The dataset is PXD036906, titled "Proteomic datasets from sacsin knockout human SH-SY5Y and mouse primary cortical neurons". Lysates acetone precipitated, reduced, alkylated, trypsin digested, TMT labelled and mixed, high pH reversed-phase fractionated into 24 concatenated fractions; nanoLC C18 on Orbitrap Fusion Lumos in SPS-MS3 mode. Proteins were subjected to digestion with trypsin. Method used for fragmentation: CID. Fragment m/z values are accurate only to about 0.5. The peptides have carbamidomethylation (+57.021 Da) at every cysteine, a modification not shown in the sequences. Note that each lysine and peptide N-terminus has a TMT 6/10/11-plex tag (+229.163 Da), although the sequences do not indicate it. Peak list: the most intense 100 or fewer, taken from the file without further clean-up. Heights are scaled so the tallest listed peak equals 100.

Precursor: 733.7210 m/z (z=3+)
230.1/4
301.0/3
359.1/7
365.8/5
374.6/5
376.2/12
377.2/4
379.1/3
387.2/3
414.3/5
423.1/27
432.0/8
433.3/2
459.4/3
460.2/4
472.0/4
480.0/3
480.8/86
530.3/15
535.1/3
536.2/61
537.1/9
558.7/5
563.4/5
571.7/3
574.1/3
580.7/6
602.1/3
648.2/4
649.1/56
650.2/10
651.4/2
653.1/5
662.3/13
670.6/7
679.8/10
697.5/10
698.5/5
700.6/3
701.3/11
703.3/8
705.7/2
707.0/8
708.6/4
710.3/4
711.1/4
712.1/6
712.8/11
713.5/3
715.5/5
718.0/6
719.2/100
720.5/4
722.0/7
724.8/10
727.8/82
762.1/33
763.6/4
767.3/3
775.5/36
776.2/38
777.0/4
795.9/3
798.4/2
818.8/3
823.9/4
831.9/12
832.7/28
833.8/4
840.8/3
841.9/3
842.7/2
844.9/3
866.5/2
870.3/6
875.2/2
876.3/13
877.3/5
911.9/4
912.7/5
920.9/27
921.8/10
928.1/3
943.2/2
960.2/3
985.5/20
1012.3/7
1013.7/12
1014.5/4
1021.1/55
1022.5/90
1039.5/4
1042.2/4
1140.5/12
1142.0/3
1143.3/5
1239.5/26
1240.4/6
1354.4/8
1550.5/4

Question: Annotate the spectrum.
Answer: y1 +K at 376.2; y2 +C at 536.2; y3 +I at 649.1; y4 +I at 762.1; y5 +N at 876.3; y6 +Y at 1039.5; y7 +T at 1140.5; y8 +V at 1239.5; y9 +D at 1354.4; y13^2 at 870.3; y14^2 +T at 920.9; b2 +ET at 460.2; b4 +GG at 574.1; b6^2 +RD at 423.1; b7 +D at 960.2; b7^2 at 480.8; b8^2 +V at 530.3; b10^2 +TY at 662.3; b11^2 +N at 719.2; b12 +I at 1550.5; b12^2 at 776.2; a2 at 432.0; b13^2 or y12-18^2 at 832.7; p-18^3 at 727.8; y1 M+1 at 377.2; y2 M+1 at 537.1; y3 M+1 at 650.2; y5 M+1 at 877.3; y8 M+1 at 1240.4

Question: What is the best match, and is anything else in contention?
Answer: ETGGRDDVTYNIICK (0.99)